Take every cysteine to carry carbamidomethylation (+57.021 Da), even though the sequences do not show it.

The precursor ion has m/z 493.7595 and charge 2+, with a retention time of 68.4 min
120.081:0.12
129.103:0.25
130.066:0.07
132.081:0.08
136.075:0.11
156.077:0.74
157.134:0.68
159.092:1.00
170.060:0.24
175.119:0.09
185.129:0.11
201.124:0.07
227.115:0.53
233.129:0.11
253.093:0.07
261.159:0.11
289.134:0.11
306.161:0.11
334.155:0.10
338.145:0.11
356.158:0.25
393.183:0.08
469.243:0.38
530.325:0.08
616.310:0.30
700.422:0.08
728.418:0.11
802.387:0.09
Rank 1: ALWFLEAH - 99%
Elemental formula: C49H67N11O11
Theoretical neutral mass: 985.5022 Da
Error: +2.3 ppm
Intensity explained: 75%
Bond coverage: 6 of 7
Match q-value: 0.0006
Observed mass: 985.504 Da
Termini: one end was not made by the enzyme
Order taken from the database: A1-L2
Assignments:
mz,ion
120.081,immonium F
156.077,y1
157.134,a2
159.092,immonium W
185.129,b2
227.115,y2
261.159,internal-FL
306.161,internal-WF-CO
334.155,internal-WF
338.145,y3-H2O
356.158,y3
469.243,y4
616.310,y5
802.387,y6

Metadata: The origin of the sample is Brucella abortus. Conditions of this sample: strain: 104-M; material: cells. Proteolytic enzyme: trypsin. Data were collected on Q Exactive.